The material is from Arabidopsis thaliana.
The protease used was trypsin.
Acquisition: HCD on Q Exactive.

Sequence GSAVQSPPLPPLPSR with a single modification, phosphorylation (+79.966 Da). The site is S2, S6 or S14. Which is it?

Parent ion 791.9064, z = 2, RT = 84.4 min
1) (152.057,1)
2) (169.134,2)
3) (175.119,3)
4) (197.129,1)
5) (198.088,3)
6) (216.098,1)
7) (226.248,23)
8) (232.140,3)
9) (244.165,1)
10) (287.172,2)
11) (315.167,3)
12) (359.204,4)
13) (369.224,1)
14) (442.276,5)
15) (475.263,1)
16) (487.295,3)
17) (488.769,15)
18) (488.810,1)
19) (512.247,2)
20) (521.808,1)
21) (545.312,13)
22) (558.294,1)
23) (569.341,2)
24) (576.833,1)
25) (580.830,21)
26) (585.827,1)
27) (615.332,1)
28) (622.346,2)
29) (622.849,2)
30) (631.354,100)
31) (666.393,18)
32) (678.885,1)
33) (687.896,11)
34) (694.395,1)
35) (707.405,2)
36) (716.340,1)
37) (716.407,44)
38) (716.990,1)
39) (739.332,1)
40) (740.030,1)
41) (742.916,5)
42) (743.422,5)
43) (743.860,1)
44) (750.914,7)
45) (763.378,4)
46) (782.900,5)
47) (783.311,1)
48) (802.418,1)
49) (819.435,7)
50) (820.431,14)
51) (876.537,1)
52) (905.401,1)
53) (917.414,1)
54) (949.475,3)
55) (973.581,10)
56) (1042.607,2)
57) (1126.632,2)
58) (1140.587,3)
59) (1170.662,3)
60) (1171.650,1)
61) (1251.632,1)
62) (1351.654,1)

The location is S6: GSAVQS(ph)PPLPPLPSR. For b3 at 216.098, b4 at 315.167 and y10 at 1140.587, S6 gives a match and placement on S2 gives none. Putting the modification on S6 matches y3 at 359.204, y6 at 666.393 and y9 at 973.581; putting it on S14 does not.

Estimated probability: 0.99
Assignments:
mz,ion
175.12,y1
198.09,b3-H2O
216.10,b3
287.17,a4
315.17,b4
359.20,y3
487.30,y9++
512.25,b6-H3PO4
521.81,y10-H3PO4++
569.34,y5
666.39,y6
742.92,precursor-H3PO4++
743.42,precursor-H3PO4++ isotope
782.90,precursor-H2O++
819.44,b9-H3PO4
876.54,y8
917.41,b9
973.58,y9
1042.61,y10-H3PO4
1126.63,b12-H3PO4
1140.59,y10
1170.66,y11-H3PO4